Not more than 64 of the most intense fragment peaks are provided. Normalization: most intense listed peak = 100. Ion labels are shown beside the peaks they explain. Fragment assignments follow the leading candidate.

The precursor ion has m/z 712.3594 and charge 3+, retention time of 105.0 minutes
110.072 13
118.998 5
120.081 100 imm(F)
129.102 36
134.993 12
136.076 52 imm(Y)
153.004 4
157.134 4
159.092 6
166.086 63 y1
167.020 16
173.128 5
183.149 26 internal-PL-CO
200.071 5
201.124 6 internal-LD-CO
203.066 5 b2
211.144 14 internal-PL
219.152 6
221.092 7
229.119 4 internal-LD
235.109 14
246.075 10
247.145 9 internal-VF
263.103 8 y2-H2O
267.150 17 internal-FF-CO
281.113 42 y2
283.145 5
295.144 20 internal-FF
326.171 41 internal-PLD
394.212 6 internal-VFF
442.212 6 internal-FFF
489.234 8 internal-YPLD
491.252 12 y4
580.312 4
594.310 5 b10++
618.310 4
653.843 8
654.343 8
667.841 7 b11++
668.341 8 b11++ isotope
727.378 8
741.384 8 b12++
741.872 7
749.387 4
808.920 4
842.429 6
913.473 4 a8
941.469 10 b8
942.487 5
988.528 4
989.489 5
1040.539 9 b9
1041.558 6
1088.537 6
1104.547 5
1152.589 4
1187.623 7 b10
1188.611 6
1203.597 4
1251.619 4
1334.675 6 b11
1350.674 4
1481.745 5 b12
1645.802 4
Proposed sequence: SDYKGKYVVFFFYPLDF
Assignment confidence: 90%
Mods: none
Formula: C109H143N19O26
Theoretical neutral mass: 2134.0452 Da
Bond coverage: 9 of 16
Protein: Peroxiredoxin-1 (PRDX1, Q06830)
Location: 32-48
Organism: Homo sapiens

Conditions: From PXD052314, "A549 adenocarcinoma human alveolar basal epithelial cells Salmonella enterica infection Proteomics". The study's record names Escherichia coli and Homo sapiens. Recorded for this sample: strain: A549; material: cells. Keep in mind that nobody digested this sample with a protease before measuring it. Peptides were fragmented with HCD and the spectra were recorded on Orbitrap Exploris 480.